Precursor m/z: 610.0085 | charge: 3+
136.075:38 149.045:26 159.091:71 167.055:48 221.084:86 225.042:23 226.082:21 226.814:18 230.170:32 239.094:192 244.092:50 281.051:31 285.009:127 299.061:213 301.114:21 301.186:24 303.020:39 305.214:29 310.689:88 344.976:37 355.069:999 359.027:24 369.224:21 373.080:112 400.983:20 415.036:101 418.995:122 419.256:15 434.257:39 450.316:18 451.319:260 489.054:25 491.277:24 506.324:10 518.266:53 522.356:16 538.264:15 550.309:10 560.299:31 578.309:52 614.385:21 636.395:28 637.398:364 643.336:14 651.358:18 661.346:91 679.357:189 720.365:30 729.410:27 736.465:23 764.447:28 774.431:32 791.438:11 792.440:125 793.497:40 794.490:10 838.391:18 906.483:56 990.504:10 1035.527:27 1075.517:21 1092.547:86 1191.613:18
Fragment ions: 451.319 y1, 637.398 y2, 736.465 y3, 434.257 b1, 491.277 b2, 578.309 b3, 679.357 b4, 792.440 b5, 906.483 b6, 1035.527 b7, 1092.547 b8, 1191.613 b9, 310.689 y2-17^2, 560.299 b3-18, 661.346 b4-18, 774.431 b5-18, 1075.517 b8-17, 550.309 a3, 651.358 a4, 764.447 a5, 301.114 int. NEG, 159.091 W immonium, 305.214 tag ion
Sequence: (+304.21)-EGSTLNEGVWK(+304.21)
Match confidence: almost certain, 99%
Other possibilities: none close
Modified residues: a TMTpro tag on the N-terminus and a TMTpro tag on K11; Molecular formula: C69[13C]14H132N16[15N]4O25; Theoretical neutral mass: 1827.0024 Da; Intensity explained: 38%; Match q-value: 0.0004; Source protein: Fido domain-containing protein (Bd2033, Q6MLH7); Position in protein: 216-226; Organism: Bdellovibrio bacteriovorus; Stretches of unproven order: none

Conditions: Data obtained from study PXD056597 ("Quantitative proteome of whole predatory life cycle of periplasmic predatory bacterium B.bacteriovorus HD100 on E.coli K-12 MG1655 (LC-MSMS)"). The biological material was derived from Bdellovibrio bacteriovorus HD100. Sample conditions: strain: HD100 and K-12 MG1655; material: cell pellet; genotype: wild type; medium: Ca/HEPES buffer. Digestion enzyme: trypsin. The instrument was Orbitrap Fusion Lumos.